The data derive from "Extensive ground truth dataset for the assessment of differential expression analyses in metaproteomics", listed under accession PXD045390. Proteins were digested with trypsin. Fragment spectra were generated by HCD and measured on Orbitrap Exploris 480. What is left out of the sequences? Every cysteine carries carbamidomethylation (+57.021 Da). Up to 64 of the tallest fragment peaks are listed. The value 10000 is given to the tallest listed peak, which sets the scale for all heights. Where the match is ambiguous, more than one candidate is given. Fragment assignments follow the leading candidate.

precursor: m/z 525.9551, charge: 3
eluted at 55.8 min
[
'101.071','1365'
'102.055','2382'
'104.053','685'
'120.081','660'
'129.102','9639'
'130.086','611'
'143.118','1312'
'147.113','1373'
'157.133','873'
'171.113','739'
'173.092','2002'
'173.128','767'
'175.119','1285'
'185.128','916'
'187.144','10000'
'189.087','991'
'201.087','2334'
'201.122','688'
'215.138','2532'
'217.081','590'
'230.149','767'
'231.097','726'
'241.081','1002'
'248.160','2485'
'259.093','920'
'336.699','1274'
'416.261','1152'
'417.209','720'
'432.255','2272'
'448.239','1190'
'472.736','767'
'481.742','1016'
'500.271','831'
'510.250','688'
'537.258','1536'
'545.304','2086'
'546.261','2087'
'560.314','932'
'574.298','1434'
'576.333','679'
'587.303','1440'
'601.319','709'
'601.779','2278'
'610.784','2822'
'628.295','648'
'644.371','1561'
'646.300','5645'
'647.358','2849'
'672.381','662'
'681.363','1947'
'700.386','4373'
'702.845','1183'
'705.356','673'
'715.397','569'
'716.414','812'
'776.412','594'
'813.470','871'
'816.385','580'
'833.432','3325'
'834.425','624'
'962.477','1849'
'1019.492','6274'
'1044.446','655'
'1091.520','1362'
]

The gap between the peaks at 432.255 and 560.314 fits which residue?
Taking the difference yields 128.059, in agreement with glutamine (Q), residue mass 128.059.

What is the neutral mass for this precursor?
(m/z − 1.00728) × 3 = 1574.843 Da.

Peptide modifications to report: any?
Negative.

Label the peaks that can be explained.
y1+ 175.119; y4+ 432.255; y5+ 560.314; y10+ 1019.492; y10++ 510.250; y11++ 574.298; y13++ 681.363; b2+ 215.138; b12++ 601.319; a2+ 187.144; immonium Q 101.071; immonium M 104.053

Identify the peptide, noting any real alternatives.
TLTLKPSGMSQGTVR
Est. probability: 99%
Not ruled out: n/a
Probably co-isolated: VTKEELLAEEEGEAKAETK [z=4] - y1+ 147.113; b2+ 201.122; y2+ 248.160; y4+ 448.239; y5+ 576.333; b5+ 587.303; b6+ 700.386; y7+ 776.412; b7+ 813.470; y8+ 833.432; y9+ 962.477; y10+ 1091.520